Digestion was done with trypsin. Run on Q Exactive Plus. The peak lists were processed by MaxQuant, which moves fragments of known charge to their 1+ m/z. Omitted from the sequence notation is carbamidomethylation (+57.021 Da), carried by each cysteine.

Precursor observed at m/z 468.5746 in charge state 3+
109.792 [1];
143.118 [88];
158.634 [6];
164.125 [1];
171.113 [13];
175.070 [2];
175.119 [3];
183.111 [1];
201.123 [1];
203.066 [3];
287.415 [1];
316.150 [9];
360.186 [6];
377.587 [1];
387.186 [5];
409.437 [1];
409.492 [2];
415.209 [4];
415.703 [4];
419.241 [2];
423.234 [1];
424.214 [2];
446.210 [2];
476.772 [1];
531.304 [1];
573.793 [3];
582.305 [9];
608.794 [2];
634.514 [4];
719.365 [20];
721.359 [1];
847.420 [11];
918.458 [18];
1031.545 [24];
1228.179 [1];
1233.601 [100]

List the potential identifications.
GISDLAQHYLMR
Reliability: 99%

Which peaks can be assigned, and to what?
* 143.118 = a2
* 171.113 = b2
* 175.070 = SD-CO internal
* 175.119 = y1
* 183.111 = IS-H2O internal
* 201.123 = IS internal
* 203.066 = SD internal
* 316.150 = ISD internal
* 360.186 = y5^2+
* 387.186 = SDLA internal
* 415.703 = y6-NH3^2+
* 419.241 = y3
* 424.214 = y6^2+
* 573.793 = y9^2+
* 582.305 = y4
* 608.794 = y10-NH3^2+
* 719.365 = y5
* 847.420 = y6
* 918.458 = y7
* 1031.545 = y8
* 1233.601 = y10

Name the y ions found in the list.
y1, y3, y4, y5, y6, y7, y8, y9 and y10.

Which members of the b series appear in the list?
b2.